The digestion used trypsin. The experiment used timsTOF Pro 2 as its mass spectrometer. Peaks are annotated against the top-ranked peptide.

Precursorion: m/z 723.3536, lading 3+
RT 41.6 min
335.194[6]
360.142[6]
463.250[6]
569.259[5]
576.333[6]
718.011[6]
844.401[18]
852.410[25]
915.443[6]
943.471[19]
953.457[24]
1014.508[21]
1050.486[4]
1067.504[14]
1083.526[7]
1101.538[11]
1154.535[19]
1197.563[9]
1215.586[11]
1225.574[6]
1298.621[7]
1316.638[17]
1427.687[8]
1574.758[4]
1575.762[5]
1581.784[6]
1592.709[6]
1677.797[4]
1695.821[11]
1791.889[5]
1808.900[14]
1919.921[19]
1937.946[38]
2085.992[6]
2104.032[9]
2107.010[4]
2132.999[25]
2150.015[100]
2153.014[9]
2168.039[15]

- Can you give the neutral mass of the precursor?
  Computed: 2167.039 Da. Method: (m/z − 1.00728) × 3.

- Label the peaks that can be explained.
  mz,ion
335.194,y3 +TSK
463.250,y4 +Q
576.333,y5 +I
852.410,y7 +EM[Oxidation]
953.457,y8 +T
1067.504,y9 +N
1154.535,y10 +S
1225.574,y11 +A
1581.784,y14 +KEV
1695.821,y15 +N
1808.900,y16 +L
1937.946,y17 +E
360.142,b3 +TEE
844.401,b7
943.471,b8 +V
1014.508,b9 +A
1101.538,b10 +S
1215.586,b11 +N
1316.638,b12 +T
1592.709,b14 +EM[Oxidation]
1050.486,y9-NH3
1677.797,y15-H2O
1791.889,y16-NH3
1919.921,y17-H2O
569.259,b5-H2O
1083.526,b10-H2O
1197.563,b11-H2O
1298.621,b12-H2O
2168.039,precursor

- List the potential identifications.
  TEELNKEVASNTEM[Oxidation]IQTSK (prob. 0.99)

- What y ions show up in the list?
  y3, y4, y5, y7, y8, y9, y10, y11, y14, y15, y16 and y17.